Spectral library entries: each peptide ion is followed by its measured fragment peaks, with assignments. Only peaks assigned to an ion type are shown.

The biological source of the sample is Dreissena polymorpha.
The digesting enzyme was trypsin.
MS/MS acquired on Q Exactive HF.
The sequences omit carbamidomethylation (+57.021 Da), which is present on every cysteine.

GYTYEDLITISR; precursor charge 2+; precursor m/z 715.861
102.055:6 (imm E)
136.076:100 (imm Y)
175.119:32 (y1)
193.097:45 (a2)
221.092:24 (b2)
262.149:19 (y2)
304.128:20 (b3-H2O)
322.139:25 (b3)
375.233:6 (y3)
476.283:34 (y4)
589.370:27 (y5)
702.451:26 (y6)
817.479:43 (y7)
946.521:52 (y8)
1109.575:34 (y9)
1210.636:15 (y10)
Match confidence: 0.99

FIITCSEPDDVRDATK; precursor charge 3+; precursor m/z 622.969
129.102:8 (y1-H2O)
130.086:4 (y1-NH3)
133.043:9 (imm C(cam))
147.113:7 (y1)
187.144:11 (int IT-CO)
215.139:10 (int IT)
220.075:2 (int CS-CO)
230.059:2 (int CS-H2O)
233.165:100 (a2)
234.090:5 (int TC-CO)
248.070:7 (int CS)
248.160:5 (y2)
261.160:41 (b2)
262.086:17 (int TC)
319.195:4 (y3)
328.114:2 (int PDD)
331.106:2 (int TCS-H2O)
345.199:5 (y6++)
349.116:7 (int TCS)
359.099:8 (int CSE-H2O)
374.240:2 (b3)
377.114:7 (int CSE)
478.160:5 (int TCSE)
508.754:17 (y9++)
564.269:2 (y10-H2O++)
590.325:5 (y5)
616.788:7 (y11++)
687.804:2 (y12-H2O++)
688.295:2 (y12-NH3++)
689.394:28 (y6)
696.804:13 (y12++)
738.335:2 (y13-H2O++)
747.331:18 (y13++)
803.870:7 (y14++)
804.417:13 (y7)
919.446:5 (y8)
998.483:7 (y9-H2O)
1016.501:80 (y9)
1127.526:7 (y10-H2O)
1145.542:8 (y10)
1232.577:23 (y11)
1392.595:8 (y12)
Match confidence: 0.99